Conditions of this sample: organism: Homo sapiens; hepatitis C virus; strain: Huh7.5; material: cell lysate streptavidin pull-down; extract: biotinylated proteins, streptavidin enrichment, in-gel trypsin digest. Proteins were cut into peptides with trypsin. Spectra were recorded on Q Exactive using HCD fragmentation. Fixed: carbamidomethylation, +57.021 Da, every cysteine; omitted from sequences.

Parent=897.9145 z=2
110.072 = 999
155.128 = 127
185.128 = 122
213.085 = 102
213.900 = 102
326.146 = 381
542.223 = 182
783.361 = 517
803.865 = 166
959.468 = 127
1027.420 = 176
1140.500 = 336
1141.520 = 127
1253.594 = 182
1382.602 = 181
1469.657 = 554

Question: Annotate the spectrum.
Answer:
y1 +R(+10.01)	185.128
y6	783.361
y8 +ED	1027.420
y9 +L	1140.500
y10 +L	1253.594
y12 +SE	1469.657
y13(2+) +H	803.865
b3 +STH	326.146
b5 +SE	542.223
imm(H)	110.072

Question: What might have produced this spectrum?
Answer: STHSELLEDYYQSGR(+10.01) (0.99)

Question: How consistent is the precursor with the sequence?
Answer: Calc. m/z 897.9121, error +2.7 ppm.

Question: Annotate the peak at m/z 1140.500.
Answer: m/z 1140.500 = y9; the last 9 residues (LEDYYQSGR), charge 1+.